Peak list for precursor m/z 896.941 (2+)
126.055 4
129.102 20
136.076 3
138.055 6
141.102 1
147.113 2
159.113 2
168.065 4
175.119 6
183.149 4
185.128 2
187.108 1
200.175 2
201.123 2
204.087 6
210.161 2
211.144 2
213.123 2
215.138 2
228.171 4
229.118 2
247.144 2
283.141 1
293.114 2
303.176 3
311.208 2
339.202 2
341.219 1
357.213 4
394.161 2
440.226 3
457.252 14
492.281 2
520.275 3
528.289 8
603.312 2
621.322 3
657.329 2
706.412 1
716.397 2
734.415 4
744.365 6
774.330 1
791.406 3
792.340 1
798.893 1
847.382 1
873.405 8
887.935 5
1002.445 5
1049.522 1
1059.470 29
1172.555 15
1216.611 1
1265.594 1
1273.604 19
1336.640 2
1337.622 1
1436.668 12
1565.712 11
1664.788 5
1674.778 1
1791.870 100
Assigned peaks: y1 +R at 175.119 | y2 +Q at 303.176 | y4 +PG at 457.252 | y5 +A at 528.289 | y6 +E at 657.329 | y7 +S at 744.365 | y8 +E at 873.405 | y9 +E at 1002.445 | y10 +G at 1059.470 | y11 +L at 1172.555 | y12 +T at 1273.604 | y13 +Y at 1436.668 | y14 +E at 1565.712 | y15 +V at 1664.788 | b2 +KV at 228.171 | b3 +E at 357.213 | b4 +Y at 520.275 | b5 +T at 621.322 | b6 +L at 734.415 | b9 +GEE at 1049.522 | b11 +SE at 1265.594 | b12 +A at 1336.640 | y4-NH3 at 440.226 | b2-H2O at 210.161 | b2-NH3 at 211.144 | b3-H2O at 339.202 | b5-H2O at 603.312 | b6-H2O at 716.397 | a2 at 200.175 | a4 at 492.281 | a6 at 706.412 | p-H2O++ at 887.935 | int. VE-CO at 201.123 | int. TL at 215.138 | int. VE at 229.118 | int. PGQ at 283.141 | int. EY at 293.114 | int. EYT at 394.161 | immonium Y at 136.076
ID: KVEYTLGEESEAPGQR, 99%
PTMs: none; Theoretical neutral mass: 1791.8639 Da; Bond coverage: 14 of 15; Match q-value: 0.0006; From protein: Eukaryotic translation initiation factor 4 gamma 1 (Eif4g1, Q6NZJ6); Residues: 1421-1436; Species: Mus musculus; Order taken from the database: P13-G14

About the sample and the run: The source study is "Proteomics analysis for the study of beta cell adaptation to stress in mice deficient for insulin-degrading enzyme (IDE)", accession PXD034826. The sample comes from Mus musculus. Islets (~100 per mouse) lysed in RIPA, ethanol-precipitated, reduced/alkylated (TCEP/CAA), trypsin digested; nanoLC on 50 cm C18 column, 180 min gradient, Q Exactive Plus, top-10 data-dependent HCD, triplicate injections. Proteins were cut into peptides with trypsin. The software merged each recognised isotope cluster into one peak at charge 1.